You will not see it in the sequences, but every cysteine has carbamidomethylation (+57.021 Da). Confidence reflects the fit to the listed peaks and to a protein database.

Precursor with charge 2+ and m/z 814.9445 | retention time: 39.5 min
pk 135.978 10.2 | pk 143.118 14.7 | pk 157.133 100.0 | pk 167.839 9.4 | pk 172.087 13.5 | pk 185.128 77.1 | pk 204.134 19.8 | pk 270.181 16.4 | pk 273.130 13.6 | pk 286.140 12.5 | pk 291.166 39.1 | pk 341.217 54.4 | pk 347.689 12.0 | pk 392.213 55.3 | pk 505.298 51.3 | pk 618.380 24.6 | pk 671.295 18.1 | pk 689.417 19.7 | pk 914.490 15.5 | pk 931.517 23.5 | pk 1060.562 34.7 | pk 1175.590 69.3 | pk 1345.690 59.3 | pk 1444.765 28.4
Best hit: AIVGIDENQALLTSGK
Probability: 99%
Alternative assignments: nothing close
Precursor error: -2.2 ppm
Intensity explained: 88%
From protein: PKD domain containing protein (Fjoh_1410, A5FK25)
Peak identities:
ion	m/z
a2	157.133
b2	185.128
y2	204.134
int IVG	270.181
int GID	286.140
y3	291.166
b4	341.217
y4	392.213
y5	505.298
y6	618.380
y7	689.417
y9-17	914.490
y9	931.517
y10	1060.562
y11	1175.590
y13	1345.690
y14	1444.765

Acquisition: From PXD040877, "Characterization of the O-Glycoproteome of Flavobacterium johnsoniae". The sample under study is from Flavobacterium johnsoniae UW101. Protease for the digest: trypsin. The mass spectrometer used for acquisition was Orbitrap Fusion Lumos.